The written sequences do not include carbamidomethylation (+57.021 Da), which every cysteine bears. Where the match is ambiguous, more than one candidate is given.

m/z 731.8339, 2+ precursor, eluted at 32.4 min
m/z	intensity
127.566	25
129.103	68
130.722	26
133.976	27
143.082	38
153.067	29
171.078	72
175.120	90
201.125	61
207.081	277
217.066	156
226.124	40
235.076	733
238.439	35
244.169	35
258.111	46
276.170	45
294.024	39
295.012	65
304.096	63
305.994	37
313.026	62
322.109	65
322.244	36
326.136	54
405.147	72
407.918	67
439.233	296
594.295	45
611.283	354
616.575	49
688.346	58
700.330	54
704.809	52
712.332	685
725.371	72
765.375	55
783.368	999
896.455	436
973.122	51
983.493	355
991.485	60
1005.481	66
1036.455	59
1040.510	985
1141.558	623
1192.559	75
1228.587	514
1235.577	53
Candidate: M(+15.99)SSTGSLATGDYTR
Match probability: 0.99
Next best: n/a
Mods: oxidation on M1 | Calculated mass: 1461.6406 Da | Precursor mass error: +8.7 ppm | Explained intensity: 83% | Bonds covered: 11 of 13 | Source protein: Uridine 5'-monophosphate synthase (UMPS, P11172)
Ion assignments: 175.12 is y1, 276.17 is y2, 439.23 is y3, 611.28 is y5, 712.33 is y6, 783.37 is y7, 896.46 is y8, 983.49 is y9, 1040.51 is y10, 1141.56 is y11, 1228.59 is y12, 235.08 is b2, 322.11 is b3, 171.08 is b2-CH4SO, 217.07 is b2-H2O, 258.11 is b3-CH4SO, 304.10 is b3-H2O, 405.15 is b4-H2O, 207.08 is a2, 201.13 is int(SL)

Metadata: The material is from Homo sapiens. Peptides were fragmented with HCD.